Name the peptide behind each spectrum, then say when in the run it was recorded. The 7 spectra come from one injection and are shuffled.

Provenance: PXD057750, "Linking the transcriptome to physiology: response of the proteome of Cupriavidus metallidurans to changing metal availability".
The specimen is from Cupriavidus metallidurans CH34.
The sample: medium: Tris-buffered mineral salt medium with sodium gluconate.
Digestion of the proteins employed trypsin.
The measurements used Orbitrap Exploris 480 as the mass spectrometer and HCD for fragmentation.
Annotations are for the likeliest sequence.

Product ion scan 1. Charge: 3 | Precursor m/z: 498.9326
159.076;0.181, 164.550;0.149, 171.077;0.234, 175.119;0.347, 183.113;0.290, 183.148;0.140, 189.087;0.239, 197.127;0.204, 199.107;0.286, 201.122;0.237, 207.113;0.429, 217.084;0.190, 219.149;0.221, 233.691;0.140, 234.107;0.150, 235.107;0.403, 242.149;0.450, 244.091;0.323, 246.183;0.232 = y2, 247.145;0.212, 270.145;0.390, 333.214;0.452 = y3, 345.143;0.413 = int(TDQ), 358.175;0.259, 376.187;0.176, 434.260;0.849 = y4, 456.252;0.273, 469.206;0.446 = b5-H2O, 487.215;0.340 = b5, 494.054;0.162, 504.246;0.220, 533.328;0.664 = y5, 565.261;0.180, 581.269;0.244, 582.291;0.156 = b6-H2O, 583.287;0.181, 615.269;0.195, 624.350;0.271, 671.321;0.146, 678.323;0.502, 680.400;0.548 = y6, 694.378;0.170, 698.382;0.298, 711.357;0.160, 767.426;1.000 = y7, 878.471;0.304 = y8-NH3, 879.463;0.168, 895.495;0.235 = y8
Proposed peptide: AATDQLQSFVTSVK [near certain]
Elution time: 90.4 minutes

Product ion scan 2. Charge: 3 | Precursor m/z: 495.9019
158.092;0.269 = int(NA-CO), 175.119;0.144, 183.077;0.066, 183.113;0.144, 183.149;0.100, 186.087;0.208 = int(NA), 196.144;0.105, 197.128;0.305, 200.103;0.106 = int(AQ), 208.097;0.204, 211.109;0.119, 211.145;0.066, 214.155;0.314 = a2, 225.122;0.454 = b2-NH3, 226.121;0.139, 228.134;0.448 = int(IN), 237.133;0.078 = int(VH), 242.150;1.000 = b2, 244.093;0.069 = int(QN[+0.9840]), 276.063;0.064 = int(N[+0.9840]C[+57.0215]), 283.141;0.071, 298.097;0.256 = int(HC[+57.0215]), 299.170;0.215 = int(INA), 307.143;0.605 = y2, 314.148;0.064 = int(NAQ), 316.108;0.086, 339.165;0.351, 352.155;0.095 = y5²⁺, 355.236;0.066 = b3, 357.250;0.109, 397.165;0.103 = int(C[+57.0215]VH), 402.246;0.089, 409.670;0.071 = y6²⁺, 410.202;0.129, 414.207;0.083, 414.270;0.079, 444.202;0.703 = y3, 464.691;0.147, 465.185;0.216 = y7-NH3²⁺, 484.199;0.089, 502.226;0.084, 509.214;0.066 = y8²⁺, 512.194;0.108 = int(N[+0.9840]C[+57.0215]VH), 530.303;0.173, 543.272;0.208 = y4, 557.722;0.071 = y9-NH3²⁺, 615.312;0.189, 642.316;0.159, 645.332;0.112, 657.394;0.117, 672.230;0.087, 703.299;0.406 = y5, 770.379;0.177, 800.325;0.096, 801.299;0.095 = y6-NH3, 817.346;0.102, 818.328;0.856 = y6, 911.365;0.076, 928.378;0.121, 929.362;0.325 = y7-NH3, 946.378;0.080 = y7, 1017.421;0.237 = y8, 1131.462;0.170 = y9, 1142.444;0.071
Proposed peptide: LQINAQN[+0.9840]C[+57.0215]VHC[+57.0215]K [near certain]
Elution time: 31.4 minutes

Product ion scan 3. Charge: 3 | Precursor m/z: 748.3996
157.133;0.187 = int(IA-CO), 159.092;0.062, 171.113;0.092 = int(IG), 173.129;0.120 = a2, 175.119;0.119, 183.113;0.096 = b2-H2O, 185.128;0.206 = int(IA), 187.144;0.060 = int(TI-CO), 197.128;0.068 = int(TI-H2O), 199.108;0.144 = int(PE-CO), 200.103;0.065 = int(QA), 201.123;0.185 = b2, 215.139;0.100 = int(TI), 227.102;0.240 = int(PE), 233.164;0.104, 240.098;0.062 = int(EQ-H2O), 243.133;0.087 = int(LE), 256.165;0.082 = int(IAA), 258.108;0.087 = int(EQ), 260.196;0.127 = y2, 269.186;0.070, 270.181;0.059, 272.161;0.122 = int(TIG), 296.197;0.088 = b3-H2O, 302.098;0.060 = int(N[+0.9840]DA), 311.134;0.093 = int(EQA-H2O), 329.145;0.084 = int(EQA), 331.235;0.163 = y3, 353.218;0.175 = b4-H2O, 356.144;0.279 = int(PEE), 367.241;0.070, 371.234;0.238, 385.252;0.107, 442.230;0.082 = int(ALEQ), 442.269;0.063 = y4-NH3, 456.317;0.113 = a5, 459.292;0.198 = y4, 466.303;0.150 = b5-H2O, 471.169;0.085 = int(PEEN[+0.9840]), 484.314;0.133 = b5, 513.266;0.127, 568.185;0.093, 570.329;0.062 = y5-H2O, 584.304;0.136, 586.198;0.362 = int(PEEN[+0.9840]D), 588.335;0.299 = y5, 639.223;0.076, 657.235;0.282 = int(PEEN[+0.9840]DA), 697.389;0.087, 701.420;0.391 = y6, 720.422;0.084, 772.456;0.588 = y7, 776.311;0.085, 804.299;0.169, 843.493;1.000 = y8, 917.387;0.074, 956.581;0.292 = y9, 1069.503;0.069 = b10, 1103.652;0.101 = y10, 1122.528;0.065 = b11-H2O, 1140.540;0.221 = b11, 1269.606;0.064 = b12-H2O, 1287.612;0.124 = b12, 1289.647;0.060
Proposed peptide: VTIGLPEEN[+0.9840]DAFIAALEQALK [very likely]
Elution time: 167.5 minutes

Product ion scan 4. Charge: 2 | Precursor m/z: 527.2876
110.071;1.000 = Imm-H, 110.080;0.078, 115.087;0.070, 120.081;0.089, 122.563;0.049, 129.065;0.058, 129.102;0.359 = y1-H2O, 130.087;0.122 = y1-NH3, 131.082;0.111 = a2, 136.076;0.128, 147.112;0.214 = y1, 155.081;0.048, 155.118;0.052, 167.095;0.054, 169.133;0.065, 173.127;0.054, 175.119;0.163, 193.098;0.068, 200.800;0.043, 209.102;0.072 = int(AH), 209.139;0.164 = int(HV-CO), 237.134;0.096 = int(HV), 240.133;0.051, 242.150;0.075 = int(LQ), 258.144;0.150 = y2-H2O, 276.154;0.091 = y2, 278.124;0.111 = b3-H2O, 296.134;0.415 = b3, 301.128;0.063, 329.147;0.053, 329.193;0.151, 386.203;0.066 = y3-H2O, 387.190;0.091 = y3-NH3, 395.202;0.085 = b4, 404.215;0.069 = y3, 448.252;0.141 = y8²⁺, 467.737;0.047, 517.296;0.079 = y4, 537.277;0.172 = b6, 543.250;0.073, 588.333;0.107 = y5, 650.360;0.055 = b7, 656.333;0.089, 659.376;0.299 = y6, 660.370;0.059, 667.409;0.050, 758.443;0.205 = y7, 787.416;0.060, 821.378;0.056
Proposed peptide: SAHVAALQEK [near certain]
Elution time: 28.4 minutes

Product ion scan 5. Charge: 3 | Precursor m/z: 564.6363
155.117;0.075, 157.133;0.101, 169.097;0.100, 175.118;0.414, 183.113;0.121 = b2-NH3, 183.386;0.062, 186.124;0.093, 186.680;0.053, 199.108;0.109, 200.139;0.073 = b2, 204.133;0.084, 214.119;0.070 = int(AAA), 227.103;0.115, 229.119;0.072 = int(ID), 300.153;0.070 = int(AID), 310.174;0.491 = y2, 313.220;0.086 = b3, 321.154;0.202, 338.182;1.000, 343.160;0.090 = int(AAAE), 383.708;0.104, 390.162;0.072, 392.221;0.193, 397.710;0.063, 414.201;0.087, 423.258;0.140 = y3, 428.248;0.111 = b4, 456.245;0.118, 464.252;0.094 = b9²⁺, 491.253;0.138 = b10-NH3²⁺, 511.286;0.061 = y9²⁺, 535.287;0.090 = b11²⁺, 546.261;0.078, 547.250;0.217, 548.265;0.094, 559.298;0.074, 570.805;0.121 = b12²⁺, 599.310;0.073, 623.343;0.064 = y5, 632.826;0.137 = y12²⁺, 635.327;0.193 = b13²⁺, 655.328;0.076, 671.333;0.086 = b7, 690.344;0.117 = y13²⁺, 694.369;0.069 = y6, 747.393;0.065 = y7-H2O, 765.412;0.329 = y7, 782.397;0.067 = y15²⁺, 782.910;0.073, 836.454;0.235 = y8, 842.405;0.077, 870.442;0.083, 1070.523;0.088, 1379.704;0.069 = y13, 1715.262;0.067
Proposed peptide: KAIDAGDK[+57.0215]AAAAEIYK [very likely]
Elution time: 36.2 minutes

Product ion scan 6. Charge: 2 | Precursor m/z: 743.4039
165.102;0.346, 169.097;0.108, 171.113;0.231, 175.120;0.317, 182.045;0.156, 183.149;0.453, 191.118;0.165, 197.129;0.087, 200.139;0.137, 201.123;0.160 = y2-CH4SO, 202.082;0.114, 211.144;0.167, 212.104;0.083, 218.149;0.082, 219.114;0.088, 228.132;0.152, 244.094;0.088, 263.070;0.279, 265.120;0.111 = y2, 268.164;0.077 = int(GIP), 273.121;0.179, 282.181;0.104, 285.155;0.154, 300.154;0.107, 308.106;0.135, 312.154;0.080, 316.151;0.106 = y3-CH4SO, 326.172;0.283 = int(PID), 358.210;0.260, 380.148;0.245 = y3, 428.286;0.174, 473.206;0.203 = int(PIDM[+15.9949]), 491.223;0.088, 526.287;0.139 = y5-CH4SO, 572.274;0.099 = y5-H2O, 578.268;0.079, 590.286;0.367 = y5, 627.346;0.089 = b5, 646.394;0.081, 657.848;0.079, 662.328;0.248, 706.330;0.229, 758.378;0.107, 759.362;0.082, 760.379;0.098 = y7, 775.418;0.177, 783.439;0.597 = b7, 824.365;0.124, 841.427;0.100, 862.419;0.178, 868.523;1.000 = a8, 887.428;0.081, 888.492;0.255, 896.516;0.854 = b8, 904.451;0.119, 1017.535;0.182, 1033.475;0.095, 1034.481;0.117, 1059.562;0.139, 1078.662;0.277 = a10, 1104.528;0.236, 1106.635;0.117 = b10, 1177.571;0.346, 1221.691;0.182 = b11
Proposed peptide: RIEEVVGIPIDM[+15.9949]V [near certain]
Elution time: 110.2 minutes

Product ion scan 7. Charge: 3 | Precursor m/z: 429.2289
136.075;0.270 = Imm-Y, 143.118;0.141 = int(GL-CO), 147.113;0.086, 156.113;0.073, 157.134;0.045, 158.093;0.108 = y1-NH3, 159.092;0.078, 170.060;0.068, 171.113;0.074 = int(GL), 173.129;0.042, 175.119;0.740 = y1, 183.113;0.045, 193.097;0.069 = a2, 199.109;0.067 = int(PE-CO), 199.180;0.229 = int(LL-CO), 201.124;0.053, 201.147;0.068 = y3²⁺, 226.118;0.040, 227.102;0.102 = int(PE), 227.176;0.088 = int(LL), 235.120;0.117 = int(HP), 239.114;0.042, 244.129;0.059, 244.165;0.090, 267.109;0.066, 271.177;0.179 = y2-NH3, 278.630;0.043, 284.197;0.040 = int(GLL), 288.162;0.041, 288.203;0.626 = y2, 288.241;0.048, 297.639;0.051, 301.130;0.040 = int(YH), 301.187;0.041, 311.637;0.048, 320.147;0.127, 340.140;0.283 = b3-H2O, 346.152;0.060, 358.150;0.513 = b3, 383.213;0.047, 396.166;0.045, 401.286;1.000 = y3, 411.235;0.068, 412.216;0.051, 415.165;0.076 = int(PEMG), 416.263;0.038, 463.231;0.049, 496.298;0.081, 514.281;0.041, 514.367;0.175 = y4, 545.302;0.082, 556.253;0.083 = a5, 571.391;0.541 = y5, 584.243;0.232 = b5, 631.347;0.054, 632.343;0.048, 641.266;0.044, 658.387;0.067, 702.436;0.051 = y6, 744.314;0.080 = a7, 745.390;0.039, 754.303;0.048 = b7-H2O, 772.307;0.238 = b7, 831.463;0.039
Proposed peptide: GYHPEMGLLLR [near certain]
Elution time: 78.1 minutes